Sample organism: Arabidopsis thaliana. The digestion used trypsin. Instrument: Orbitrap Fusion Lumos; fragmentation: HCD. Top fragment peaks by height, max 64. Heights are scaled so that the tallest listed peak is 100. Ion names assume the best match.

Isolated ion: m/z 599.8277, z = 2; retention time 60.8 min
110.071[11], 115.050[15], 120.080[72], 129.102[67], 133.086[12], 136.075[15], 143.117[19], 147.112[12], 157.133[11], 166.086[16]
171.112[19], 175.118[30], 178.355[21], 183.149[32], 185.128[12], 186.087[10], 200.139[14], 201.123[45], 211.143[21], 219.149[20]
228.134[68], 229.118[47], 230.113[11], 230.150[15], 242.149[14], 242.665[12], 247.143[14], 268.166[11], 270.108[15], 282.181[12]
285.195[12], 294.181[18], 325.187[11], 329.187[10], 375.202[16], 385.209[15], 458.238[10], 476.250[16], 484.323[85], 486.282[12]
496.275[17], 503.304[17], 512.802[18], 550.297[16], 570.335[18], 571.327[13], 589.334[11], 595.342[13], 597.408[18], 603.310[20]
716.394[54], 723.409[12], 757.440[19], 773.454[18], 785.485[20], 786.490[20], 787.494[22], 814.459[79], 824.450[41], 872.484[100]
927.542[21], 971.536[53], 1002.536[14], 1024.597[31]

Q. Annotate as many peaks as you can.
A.
| m/z | ion |
|---|---|
| 166.086 | y1 +F |
| 294.181 | y2 +K |
| 496.275 | y4 +TT |
| 595.342 | y5 +V |
| 723.409 | y6 +Q |
| 824.450 | y7 +T |
| 115.050 | b1 +[+43.0058]-A |
| 228.134 | b2 +L |
| 375.202 | b3 +F |
| 476.250 | b4 +T |
| 458.238 | b4-H2O |
| 200.139 | a2 |
| 120.080 | Imm-F |

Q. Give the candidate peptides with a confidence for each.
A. [+43.0058]-ALFTQVTTKF
Estimated confidence: good, 90%